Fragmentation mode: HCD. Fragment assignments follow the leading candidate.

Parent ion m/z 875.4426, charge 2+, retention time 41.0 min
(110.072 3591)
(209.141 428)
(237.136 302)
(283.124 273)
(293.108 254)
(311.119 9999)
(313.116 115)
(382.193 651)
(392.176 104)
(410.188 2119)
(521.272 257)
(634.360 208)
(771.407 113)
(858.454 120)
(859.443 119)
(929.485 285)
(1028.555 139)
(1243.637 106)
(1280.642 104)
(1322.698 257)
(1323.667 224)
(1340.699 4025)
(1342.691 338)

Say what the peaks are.
311.119 -> b2, 1340.699 -> y14, 110.072 -> imm H, 410.188 -> b3, 382.193 -> a3, 209.141 -> int. HV-28, 237.136 -> int. HV, 929.485 -> y9, 283.124 -> a2, 521.272 -> y5, 1322.698 -> y14-18, 293.108 -> b2-18, 1323.667 -> y14-17, 634.360 -> y6, 1028.555 -> y10, 858.454 -> y8, 771.407 -> y7, 1243.637 -> y13, 392.176 -> b3-18

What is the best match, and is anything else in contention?
[Acetyl]-MHVPAGSVASHLGTTSR, probability 99%

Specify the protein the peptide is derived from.
Tumor necrosis factor ligand superfamily member 8 (TNFSF8, P32971), residues 20 to 36.